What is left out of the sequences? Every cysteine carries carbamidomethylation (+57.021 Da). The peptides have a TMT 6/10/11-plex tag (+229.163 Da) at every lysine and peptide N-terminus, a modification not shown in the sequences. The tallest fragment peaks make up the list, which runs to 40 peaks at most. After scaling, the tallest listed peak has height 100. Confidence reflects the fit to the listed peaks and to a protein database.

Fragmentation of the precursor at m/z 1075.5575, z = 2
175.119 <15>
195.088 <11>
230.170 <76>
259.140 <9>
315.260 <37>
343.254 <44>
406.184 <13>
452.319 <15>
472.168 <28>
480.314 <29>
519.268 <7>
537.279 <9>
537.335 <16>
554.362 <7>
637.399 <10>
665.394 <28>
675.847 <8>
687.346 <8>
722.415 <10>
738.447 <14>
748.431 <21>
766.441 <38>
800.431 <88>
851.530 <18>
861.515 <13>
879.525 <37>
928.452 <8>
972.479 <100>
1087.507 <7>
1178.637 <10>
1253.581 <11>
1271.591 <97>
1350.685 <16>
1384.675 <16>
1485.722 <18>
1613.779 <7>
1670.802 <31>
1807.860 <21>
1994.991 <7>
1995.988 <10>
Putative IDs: {"IHGQTIPSDGDIFTYTR": "99%"}
Modified residues: only the fixed ones
Monoisotopic mass: 2149.1007 Da
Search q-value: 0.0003
Species: Mus musculus
Observed mass: 2149.100 Da
Order taken from the database: P7-S8, G10-D11, F13-T16
Marked peaks:
175.119 <15> (y1)
195.088 <11> (int HG)
230.170 <76> (cleaved tag)
259.140 <9> (y2-NH3)
315.260 <37> (a1)
343.254 <44> (b1)
406.184 <13> (unknown)
452.319 <15> (a2)
472.168 <28> (int PSDGD)
480.314 <29> (b2)
519.268 <7> (unknown)
537.279 <9> (unknown)
537.335 <16> (b3)
554.362 <7> (unknown)
637.399 <10> (a4)
665.394 <28> (b4)
675.847 <8> (b11^2)
687.346 <8> (y5)
722.415 <10> (unknown)
738.447 <14> (a5)
748.431 <21> (b5-H2O)
766.441 <38> (b5)
800.431 <88> (y6)
851.530 <18> (a6)
861.515 <13> (b6-H2O)
879.525 <37> (b6)
928.452 <8> (unknown)
972.479 <100> (y8)
1087.507 <7> (y9)
1178.637 <10> (b9)
1253.581 <11> (y11-H2O)
1271.591 <97> (y11)
1350.685 <16> (b11)
1384.675 <16> (y12)
1485.722 <18> (y13)
1613.779 <7> (y14)
1670.802 <31> (y15)
1807.860 <21> (y16)
1994.991 <7> (unknown)
1995.988 <10> (unknown)

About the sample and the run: The origin of the sample is Mus musculus. Recorded for this sample: run type: fraction series; material: liver; genotype: Hlcs floxed; time: 24 h fasted; tmt mix: eGFP-injected control and iCre-injected Hlcs liver knockout; fraction: 3. Proteolytic enzyme: trypsin. The mass spectrometer used was Orbitrap Fusion Lumos, with HCD as the fragmentation method.